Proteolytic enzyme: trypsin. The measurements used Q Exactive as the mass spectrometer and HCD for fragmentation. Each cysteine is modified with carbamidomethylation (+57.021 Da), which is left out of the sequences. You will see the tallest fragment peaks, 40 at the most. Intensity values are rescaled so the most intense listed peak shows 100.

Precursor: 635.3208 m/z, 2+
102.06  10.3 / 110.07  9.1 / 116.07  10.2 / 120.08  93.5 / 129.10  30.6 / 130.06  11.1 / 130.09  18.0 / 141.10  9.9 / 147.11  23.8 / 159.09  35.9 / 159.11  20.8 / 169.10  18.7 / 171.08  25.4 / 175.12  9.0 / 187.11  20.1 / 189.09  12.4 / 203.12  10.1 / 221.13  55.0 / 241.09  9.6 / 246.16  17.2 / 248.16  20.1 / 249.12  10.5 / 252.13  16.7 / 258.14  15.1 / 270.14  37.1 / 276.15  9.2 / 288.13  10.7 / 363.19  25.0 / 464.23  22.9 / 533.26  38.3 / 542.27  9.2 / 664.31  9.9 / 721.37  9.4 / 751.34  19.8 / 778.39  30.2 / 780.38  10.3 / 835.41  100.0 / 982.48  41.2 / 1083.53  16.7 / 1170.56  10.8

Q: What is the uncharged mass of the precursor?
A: 1268.627 Da, i.e. (m/z − 1.00728) × 2.

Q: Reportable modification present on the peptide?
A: None to report.

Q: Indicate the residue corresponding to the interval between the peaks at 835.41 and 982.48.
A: Delta = 147.07; match: phenylalanine (F) (residue mass 147.07).

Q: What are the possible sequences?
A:
* VSTFGGSGLTSEK, near certain, 99%

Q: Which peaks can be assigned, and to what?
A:
m/z 102.06: Imm-E
m/z 120.08: Imm-F
m/z 129.10: y1-H2O
m/z 130.09: y1-NH3
m/z 147.11: y1
m/z 159.11: a2
m/z 169.10: b2-H2O
m/z 171.08: internal-ST-H2O
m/z 187.11: b2
m/z 189.09: internal-ST
m/z 221.13: internal-TF-CO
m/z 249.12: internal-TF
m/z 258.14: y2-H2O
m/z 270.14: b3-H2O
m/z 276.15: y2
m/z 363.19: y3
m/z 464.23: y4
m/z 533.26: y11-H2O^2+
m/z 542.27: y11^2+
m/z 721.37: y7
m/z 778.39: y8
m/z 835.41: y9
m/z 982.48: y10
m/z 1083.53: y11
m/z 1170.56: y12

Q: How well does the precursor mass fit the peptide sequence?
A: The expected m/z is 635.3197, making the error +1.7 ppm.

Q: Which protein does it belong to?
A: Multifunctional fusion protein (Bma-alh-6, A0A0J9Y7J2), residues 22 to 34.